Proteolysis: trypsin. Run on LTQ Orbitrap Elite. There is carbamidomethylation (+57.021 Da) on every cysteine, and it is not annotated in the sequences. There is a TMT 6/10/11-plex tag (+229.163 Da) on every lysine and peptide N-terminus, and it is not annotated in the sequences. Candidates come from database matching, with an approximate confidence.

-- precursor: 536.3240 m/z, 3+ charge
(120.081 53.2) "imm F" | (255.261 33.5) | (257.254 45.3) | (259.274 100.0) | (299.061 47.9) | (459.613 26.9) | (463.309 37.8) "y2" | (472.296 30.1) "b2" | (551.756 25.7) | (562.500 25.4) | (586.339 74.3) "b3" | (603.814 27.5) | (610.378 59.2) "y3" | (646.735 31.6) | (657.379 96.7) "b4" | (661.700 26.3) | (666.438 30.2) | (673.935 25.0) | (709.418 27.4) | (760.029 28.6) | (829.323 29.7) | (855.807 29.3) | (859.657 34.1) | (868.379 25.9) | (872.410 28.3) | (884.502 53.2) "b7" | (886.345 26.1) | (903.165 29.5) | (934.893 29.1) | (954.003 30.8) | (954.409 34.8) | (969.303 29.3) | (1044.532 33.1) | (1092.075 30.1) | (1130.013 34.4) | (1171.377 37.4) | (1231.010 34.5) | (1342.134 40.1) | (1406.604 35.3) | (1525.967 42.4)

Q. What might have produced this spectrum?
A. ELNAIGGLFSK, 0.99

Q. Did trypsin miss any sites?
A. No missed cleavages.

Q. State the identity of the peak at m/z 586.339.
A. The identity of the m/z 586.339 peak is b3: the first 3 residues (ELN), charge 1+.

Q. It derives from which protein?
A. Death domain-containing protein (MGAL_10B045184, A0A8B6HS78), residues 76 to 86; it is shared, with other genes numbering 1.

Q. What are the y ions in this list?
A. y2 and y3.